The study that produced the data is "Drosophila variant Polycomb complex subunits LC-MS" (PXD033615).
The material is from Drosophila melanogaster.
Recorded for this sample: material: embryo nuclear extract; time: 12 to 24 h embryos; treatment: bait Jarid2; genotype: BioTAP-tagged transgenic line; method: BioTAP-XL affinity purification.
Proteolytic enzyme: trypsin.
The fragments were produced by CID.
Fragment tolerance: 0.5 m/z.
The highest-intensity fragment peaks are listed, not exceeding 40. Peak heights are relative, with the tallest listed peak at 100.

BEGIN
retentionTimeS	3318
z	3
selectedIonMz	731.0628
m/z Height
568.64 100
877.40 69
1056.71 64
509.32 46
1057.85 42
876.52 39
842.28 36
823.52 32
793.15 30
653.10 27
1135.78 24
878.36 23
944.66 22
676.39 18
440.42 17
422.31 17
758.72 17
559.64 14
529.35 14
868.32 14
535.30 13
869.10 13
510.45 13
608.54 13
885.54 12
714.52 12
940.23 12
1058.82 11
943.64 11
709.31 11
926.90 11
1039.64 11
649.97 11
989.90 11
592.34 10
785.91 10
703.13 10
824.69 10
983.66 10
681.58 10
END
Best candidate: ILNVPATYALPGSASGAVSFQK, probability 90%
Error: -0.9 ppm
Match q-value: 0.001
Species: Drosophila melanogaster
Order not fixed by the main ion series: I1-V4, P5-A9, P11-A14, S15-V18, F20-K22
Peaks accounted for:
m/z 422.31: y3
m/z 440.42: b4
m/z 509.32: y4
m/z 510.45: y4 isotope
m/z 568.64: y12++
m/z 608.54: y5 or b6
m/z 823.52: y8
m/z 824.69: y8 isotope
m/z 842.28: b18++
m/z 885.54: b19++
m/z 943.64: b9
m/z 1039.64: y21++ or b10-NH3
m/z 1056.71: b10
m/z 1057.85: b10 isotope
m/z 1135.78: y12 or b11-H2O